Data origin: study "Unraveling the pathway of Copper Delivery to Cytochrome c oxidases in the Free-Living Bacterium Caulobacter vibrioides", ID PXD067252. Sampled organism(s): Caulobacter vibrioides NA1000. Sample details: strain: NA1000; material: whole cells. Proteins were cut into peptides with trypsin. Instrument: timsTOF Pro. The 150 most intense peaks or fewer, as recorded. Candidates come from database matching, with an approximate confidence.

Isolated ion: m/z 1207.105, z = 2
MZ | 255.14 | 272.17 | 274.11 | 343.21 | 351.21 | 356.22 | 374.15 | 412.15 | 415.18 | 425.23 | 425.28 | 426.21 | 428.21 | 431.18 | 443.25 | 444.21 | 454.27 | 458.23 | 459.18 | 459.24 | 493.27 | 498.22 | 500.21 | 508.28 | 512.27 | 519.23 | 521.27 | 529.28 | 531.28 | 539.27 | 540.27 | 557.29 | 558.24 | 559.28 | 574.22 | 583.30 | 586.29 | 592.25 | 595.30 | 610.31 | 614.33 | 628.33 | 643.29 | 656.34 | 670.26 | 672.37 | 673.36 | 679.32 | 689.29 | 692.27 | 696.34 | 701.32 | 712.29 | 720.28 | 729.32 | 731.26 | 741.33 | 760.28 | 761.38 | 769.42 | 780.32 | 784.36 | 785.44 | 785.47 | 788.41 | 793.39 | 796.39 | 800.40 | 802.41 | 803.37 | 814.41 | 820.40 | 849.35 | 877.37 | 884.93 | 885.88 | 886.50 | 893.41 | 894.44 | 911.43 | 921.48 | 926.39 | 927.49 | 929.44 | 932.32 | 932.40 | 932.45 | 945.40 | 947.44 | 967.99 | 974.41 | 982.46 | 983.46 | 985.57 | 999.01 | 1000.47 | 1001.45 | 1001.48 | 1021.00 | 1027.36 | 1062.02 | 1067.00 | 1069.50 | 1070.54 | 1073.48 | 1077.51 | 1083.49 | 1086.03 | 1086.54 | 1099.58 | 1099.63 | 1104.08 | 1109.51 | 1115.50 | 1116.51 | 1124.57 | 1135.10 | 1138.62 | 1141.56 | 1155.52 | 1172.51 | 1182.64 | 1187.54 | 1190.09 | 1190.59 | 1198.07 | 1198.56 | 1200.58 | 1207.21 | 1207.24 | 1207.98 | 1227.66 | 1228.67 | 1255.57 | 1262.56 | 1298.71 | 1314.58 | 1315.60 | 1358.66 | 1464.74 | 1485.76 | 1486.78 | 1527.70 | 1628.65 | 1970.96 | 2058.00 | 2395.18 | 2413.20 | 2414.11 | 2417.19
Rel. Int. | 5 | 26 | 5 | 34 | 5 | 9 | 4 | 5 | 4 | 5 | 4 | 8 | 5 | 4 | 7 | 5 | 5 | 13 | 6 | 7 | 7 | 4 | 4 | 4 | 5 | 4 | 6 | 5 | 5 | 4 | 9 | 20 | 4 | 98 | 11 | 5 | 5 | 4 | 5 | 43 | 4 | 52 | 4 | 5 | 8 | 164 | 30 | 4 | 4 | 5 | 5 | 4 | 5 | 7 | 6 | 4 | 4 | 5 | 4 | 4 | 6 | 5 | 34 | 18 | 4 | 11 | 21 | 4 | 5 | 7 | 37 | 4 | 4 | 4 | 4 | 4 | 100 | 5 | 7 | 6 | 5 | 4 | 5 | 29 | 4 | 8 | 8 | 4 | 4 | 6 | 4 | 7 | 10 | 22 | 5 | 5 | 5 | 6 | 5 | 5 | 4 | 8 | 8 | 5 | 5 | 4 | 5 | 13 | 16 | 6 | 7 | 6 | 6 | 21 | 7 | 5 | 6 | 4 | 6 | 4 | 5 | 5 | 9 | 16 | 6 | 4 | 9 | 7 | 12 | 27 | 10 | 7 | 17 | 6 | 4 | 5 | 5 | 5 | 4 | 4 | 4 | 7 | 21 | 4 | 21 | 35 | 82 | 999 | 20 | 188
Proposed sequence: ELISNAWDADAQNVTILTDAPR (confident, 99%)
PTMs: none; Calculated mass: 2412.1921 Da; Explained intensity: 68%; Protein match: HATPase superfamily protein (CCNA_01083, A0A0H3C7A1); Taxon: Caulobacter vibrioides; Precursor neutral mass: 2412.195 Da; Residues whose order the peaks leave open: E1-L2, P21-R22
Fragment matches:
  272.17 y2
  343.21 y3
  458.23 y4
  559.28 y5
  672.37 y6
  785.44 y7
  886.50 y8
  985.57 y9
  1227.66 y11
  614.33 y11 2+
  1298.71 y12
  800.40 y15 2+
  1970.96 y18
  2058.00 y19
  1086.03 y20 2+
  356.22 b3
  443.25 b4
  557.29 b5
  628.33 b6
  814.41 b7
  929.44 b8
  1000.47 b9
  1115.50 b10
  1314.58 b12
  1527.70 b14
  255.14 y2-NH3
  884.93 y16-NH3 2+
  1021.00 y19-NH3 2+
  1077.51 y20-NH3 2+
  539.27 b5-H2O
  540.27 b5-NH3
  610.31 b6-H2O
  796.39 b7-H2O
  911.43 b8-H2O
  982.46 b9-H2O
  983.46 b9-NH3
  1198.56 precursor-NH3 2+
  2413.20 precursor
  459.24 y4 isotope
  1001.48 b9 isotope
  1086.54 y20 2+ isotope
  1116.51 b10 isotope